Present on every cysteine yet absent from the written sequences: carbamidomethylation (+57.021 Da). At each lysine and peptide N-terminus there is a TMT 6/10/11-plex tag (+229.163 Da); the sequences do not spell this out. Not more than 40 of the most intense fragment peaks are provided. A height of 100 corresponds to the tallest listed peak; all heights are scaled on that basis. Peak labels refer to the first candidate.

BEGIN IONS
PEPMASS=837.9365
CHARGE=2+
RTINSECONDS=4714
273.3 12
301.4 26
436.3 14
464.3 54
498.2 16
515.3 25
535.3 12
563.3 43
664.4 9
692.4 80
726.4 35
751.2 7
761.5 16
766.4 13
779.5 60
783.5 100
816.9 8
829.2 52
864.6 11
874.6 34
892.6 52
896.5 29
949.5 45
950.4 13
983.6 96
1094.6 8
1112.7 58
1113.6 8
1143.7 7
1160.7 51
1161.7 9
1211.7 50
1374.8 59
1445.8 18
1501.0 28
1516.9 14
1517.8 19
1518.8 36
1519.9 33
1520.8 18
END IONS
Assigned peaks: a(1) at 273.3, b(1) at 301.4, a(2) at 436.3, b(2) at 464.3, y(4)-17 at 498.2, y(4) at 515.3, a(3) at 535.3, b(3) at 563.3, a(4) at 664.4, b(4) at 692.4, y(6) at 726.4, b(5)-18 at 761.5, y(7)-17 at 766.4, b(5) at 779.5, y(7) at 783.5, precursor-18(2+) at 829.2, a(6) at 864.6, b(6)-18 at 874.6, b(6) at 892.6, y(8) at 896.5, b(7) at 949.5, b(7) 13C at 950.4, y(9) at 983.6, y(10)-18 at 1094.6, y(10) at 1112.7, y(10) 13C at 1113.6, b(9)-17 at 1143.7, b(9) at 1160.7, b(9) 13C at 1161.7, y(11) at 1211.7, y(12) at 1374.8, b(12) at 1501.0
Proposed peptide: AYVESLGPNPNER
Posterior probability: 0.99
Close rivals: none
Modifications: only the fixed ones; Calculated monoisotopic mass: 1673.8576 Da; Share of listed intensity explained: 88%; Bonds covered: 9 of 12; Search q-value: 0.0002; Protein match: GDP-L-fucose synthase (PAPYR_10347, A0ABQ8U7X3); Position in protein: 29-41; Measured neutral mass: 1673.858 Da

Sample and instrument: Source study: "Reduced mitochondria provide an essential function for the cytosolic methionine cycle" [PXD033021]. The sample originates from Paratrimastix pyriformis. Recorded for this sample: material: cells; tmt channels: differential centrifugation subcellular fractions (LOPIT). Proteins were subjected to digestion with trypsin. Note that the data were acquired on Orbitrap Fusion with CID fragmentation. Fragment masses are of low resolution, good to about 0.5 m/z.